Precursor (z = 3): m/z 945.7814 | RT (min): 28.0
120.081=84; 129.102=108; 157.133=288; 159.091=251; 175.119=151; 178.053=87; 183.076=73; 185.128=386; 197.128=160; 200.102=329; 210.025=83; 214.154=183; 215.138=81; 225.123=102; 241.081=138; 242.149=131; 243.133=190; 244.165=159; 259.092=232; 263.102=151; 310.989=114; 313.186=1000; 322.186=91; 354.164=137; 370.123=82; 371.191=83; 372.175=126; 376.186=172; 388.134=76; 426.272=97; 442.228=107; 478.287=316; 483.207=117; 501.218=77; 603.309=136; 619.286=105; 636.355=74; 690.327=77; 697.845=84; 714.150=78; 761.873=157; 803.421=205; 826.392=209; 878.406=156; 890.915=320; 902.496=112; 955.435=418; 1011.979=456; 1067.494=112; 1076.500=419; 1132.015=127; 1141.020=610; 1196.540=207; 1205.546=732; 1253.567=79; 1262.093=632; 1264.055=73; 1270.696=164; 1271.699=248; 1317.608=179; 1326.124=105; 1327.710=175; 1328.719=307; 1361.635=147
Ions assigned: 313.186 (b3), 1205.546 (y19++), 1262.093 (y20++), 1141.020 (y18++), 1011.979 (y16++), 1076.500 (y17++), 955.435 (y15++), 185.128 (b2), 200.102 (internal AQ), 890.915 (y14++), 478.287 (y3), 157.133 (a2), 259.092 (internal EE), 826.392 (y13++), 1196.540 (y19-H2O++), 803.421 (y6-NH3), 243.133 (internal LE), 214.154 (internal QL-CO), 1317.608 (y21-NH3++), 761.873 (y12++), 175.119 (y1), 1361.635 (y22++), 241.081 (internal EE-H2O), 354.164 (internal LEE-H2O), 242.149 (internal QL), 1132.015 (y18-H2O++), 372.175 (internal LEE), 1067.494 (y17-H2O++), 442.228 (internal AQLE), 1326.124 (y21++), 225.123 (internal LE-H2O), 426.272 (b4), 322.186 (y2), 697.845 (y11++), 120.081 (immonium F), 371.191 (internal QLE), 370.123 (internal EEE-H2O), 215.138 (internal LE-CO), 1253.567 (y20-NH3++), 690.327 (y5-NH3), 501.218 (internal LEEE), 388.134 (internal EEE)
Peptide: IAQLEEELEEEQSNMELLNDRFR
Probability correct: 99%
Modified residues: none; Chemical formula: C119H191N33O45S; Theoretical neutral mass: 2834.3393 Da; Precursor error: -5.9 ppm; Explained intensity: 76%; Cleavages seen: 15 of 22; Protein match: Myosin-10 (Myh10, Q61879); Taxon: Mus musculus; Measured neutral mass: 2834.322 Da

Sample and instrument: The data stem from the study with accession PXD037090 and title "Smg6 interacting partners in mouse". Sample: Mus musculus. Experimental condition: material: testis lysate; treatment: immunoprecipitation with anti-SMG7. Protein cleavage by trypsin. The instrument in this experiment was LTQ Orbitrap Elite; ions were fragmented by HCD.